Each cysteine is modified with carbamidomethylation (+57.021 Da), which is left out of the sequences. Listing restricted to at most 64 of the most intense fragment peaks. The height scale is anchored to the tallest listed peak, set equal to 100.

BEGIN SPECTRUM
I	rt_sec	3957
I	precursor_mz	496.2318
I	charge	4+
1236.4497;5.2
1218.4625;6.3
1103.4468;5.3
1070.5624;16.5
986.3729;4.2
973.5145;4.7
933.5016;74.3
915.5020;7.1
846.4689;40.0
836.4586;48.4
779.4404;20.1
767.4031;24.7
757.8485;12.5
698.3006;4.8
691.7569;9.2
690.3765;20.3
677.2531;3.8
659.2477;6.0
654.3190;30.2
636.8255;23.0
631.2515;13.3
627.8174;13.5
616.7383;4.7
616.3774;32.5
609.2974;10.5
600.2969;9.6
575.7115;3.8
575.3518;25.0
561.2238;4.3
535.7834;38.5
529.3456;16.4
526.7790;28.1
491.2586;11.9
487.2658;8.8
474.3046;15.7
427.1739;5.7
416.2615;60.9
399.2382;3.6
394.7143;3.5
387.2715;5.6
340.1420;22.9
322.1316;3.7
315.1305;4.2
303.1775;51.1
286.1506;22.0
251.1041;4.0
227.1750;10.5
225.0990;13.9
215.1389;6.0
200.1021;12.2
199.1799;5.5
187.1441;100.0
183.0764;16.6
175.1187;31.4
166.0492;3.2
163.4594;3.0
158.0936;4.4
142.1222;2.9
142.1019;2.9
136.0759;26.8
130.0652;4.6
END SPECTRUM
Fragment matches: y3 at 416.2615 | y2 at 303.1775 | y7 at 836.4586 | y5 at 616.3774 | y1 at 175.1187 | Y immonium at 136.0759 | y2-NH3 at 286.1506 | y6 at 779.4404 | b2-NH3 at 183.0764 | y4 at 529.3456 | b2 at 200.1021 | y10++ at 609.2974 | y10-H2O++ at 600.2969 | y8++ at 487.2658 | y8 at 973.5145 | y1-NH3 at 158.0936 | b5-H2O at 561.2238 | b3 at 315.1305 | y3-NH3 at 399.2382
Likeliest peptide: AQDYTWEDHGYSLIQR (99%)
Modified residues: none; Formula: C88H124N24O29; Calculated mass: 1980.8966 Da; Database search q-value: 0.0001; From protein: Sestrin-2 (SESN2, P58004); Location: 339-354; Order not shown by the fragments: A1-Q2, Y4-W6, E7-D8

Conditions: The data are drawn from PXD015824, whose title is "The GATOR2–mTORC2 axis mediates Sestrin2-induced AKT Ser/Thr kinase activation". The sample was taken from Homo sapiens. The sample: strain: HepG2; material: cell lysate; extract: anti-Flag pull-down; time: 24 h after adenovirus. Proteolysis: trypsin. Mass spectrometer: Orbitrap Fusion. Fragmentation method: HCD.